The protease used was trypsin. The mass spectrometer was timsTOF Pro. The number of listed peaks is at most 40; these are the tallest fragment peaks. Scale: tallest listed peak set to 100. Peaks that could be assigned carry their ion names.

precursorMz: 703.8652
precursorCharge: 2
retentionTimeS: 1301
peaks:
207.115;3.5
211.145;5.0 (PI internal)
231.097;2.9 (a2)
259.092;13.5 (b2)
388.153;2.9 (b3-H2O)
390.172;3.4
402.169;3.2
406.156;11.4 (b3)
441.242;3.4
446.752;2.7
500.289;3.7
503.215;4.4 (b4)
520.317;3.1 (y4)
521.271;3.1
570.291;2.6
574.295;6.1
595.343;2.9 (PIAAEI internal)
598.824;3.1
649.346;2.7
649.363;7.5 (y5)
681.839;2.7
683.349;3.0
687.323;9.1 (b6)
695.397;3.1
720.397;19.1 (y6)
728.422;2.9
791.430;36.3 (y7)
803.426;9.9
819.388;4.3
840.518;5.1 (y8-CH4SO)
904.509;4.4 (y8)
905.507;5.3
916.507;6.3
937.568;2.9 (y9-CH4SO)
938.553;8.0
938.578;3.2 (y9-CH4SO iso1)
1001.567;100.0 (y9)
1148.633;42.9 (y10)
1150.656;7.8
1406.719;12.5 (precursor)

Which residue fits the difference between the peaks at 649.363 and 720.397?
Observed 71.034, residue mass 71.037, matched to alanine (A).

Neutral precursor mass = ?
Neutral mass = 2 × (m/z − 1.00728) = 1405.716 Da.

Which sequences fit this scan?
EEFPIAAEIM(ox)LK
Confidence in the match: 0.99